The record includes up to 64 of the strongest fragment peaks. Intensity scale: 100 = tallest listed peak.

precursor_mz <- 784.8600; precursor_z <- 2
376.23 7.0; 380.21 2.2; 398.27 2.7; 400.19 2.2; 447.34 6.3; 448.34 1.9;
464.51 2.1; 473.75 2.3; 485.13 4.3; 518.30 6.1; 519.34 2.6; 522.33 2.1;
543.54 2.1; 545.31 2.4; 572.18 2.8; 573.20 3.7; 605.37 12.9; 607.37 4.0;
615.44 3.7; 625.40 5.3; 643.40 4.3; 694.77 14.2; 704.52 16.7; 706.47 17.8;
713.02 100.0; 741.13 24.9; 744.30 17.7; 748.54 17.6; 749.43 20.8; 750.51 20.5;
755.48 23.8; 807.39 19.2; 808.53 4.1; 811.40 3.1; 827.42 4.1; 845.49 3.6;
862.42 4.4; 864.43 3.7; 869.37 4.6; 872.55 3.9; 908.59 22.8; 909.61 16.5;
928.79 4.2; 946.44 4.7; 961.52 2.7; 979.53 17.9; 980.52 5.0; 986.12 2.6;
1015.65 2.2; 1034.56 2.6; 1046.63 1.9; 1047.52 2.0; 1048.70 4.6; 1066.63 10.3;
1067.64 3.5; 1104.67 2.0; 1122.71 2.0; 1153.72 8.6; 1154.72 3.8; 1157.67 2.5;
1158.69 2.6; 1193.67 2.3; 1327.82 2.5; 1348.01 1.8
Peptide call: GSPSSSSATTTSAASNR (confident)
Modified residues: none; Chemical formula: C59H101N21O29; Theoretical neutral mass: 1567.7074 Da; Mass error: -1.2 ppm; Share of listed intensity explained: 58%; Bond coverage: 12 of 16; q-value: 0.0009; Neutral mass: 1567.705 Da
Ion assignments: 376.23 [y(3)] | 398.27 [b(5)-H2O] | 447.34 [y(4)] | 448.34 [y(4) 13C] | 518.30 [y(5)] | 519.34 [y(5) 13C] | 605.37 [y(6)] | 643.40 [b(8)-H2O] | 706.47 [y(7)] | 713.02 [y(15)++] | 744.30 [b(9)-H2O] | 807.39 [y(8)] | 808.53 [y(8) 13C] | 845.49 [b(10)-H2O] | 908.59 [y(9)] | 909.61 [y(9) 13C] | 946.44 [b(11)-H2O] | 961.52 [y(10)-H2O] | 979.53 [y(10)] | 980.52 [y(10) 13C] | 1066.63 [y(11)] | 1067.64 [y(11) 13C] | 1104.67 [b(13)-H2O] | 1122.71 [b(13)] | 1153.72 [y(12)] | 1154.72 [y(12) 13C] | 1193.67 [b(14)] | 1327.82 [y(14)]

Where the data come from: The sample is from Arabidopsis thaliana. The digesting enzyme was trypsin. Instrument for these spectra: LTQ Orbitrap Velos. The fragment scans are low resolution (about ±0.5 m/z).